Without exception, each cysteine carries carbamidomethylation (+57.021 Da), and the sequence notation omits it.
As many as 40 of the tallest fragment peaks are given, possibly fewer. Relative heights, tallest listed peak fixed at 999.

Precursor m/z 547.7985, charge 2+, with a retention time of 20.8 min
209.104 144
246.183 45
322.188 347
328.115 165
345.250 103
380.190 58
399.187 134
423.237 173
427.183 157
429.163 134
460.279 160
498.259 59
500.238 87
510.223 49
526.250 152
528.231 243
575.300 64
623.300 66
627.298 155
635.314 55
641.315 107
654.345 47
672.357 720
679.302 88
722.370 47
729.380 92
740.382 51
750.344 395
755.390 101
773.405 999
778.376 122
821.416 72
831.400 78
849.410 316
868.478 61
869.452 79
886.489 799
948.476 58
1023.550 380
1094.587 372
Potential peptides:
1) AHITPDDVVK, 99%
Modified residues: none
Calculated monoisotopic mass: 1093.5768 Da
Cleavages seen: 9 of 9
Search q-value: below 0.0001
Residues whose order the peaks leave open: none
Fragment assignments:
246.183: y2
345.250: y3
460.279: y4
575.300: y5
672.357: y6
773.405: y7
886.489: y8
1023.550: y9
209.104: b2
322.188: b3
423.237: b4
635.314: b6
750.344: b7
849.410: b8
948.476: b9
654.345: y6-H2O
755.390: y7-H2O
868.478: y8-H2O
831.400: b8-H2O
821.416: a8
1094.587: precursor
328.115: internal PDD
427.183: internal PDDV
429.163: internal TPDD
526.250: internal PDDVV

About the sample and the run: Sample: Adineta vaga. Sample conditions: material: whole animal soluble protein extract. Digestion of the proteins employed trypsin. MS/MS acquired on timsTOF Pro.